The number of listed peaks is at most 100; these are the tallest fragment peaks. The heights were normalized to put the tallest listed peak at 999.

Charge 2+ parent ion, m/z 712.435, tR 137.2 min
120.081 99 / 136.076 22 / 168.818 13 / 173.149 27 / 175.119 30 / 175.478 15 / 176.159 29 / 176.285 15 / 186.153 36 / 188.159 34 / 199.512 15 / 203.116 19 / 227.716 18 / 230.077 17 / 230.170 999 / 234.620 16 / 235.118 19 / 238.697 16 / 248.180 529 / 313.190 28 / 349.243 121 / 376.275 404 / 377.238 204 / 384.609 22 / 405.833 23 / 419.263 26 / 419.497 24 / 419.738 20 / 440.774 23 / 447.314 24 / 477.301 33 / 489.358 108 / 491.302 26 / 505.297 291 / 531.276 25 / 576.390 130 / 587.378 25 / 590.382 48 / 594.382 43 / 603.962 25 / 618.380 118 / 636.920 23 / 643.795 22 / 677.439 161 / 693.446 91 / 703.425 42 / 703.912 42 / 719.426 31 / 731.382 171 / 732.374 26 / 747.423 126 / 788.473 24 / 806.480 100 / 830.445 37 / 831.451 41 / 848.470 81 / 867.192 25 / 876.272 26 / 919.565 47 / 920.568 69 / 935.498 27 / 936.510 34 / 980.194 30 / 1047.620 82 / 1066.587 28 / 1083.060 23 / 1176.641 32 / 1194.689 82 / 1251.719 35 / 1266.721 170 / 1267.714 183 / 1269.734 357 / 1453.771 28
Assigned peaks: 376.275 = y1 +K[TMT6plex] | 489.358 = y2 +L | 576.390 = y3 +S | 677.439 = y4 +T | 806.480 = y5 +E | 919.565 = y6 +L | 1047.620 = y7 +Q | 377.238 = b1 +[TMT6plex]-F | 505.297 = b2 +Q | 618.380 = b3 +L | 747.423 = b4 +E | 848.470 = b5 +T | 935.498 = b6 +S | 788.473 = y5-H2O | 831.451 = b5-NH3 | 349.243 = a1 | 477.301 = a2 | 590.382 = a3 | 719.426 = a4 | 703.425 = precursor-H2O++ | 703.912 = precursor-NH3++ | 120.081 = immonium F | 230.170 = whole tag
First choice: [TMT6plex]-FQLETSLK[TMT6plex]
Conf.: 90%
Competing matches: nothing close
Modifications: a TMT 6/10/11-plex tag on the N-terminus and a TMT 6/10/11-plex tag on K8
Monoisotopic mass: 1422.8488 Da
Bonds covered: 7 of 7
Protein: Aldo-keto reductase family 7 member A3 (AKR7A3, O95154)
Protein positions: 93-100
Protein's organism: Homo sapiens
Measured neutral mass: 1422.855 Da
Order taken from the database: none

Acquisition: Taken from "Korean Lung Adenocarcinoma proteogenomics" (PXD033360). Organism(s): Homo sapiens. Experimental condition: material: lung tissue; clinical group: never-smoker lung adenocarcinoma without EGFR or ALK alteration; extract: tryptic peptides, high-pH reversed-phase fraction, global proteome; fraction: 12. Enzyme: trypsin. The measurements used Q Exactive as the mass spectrometer and HCD for fragmentation.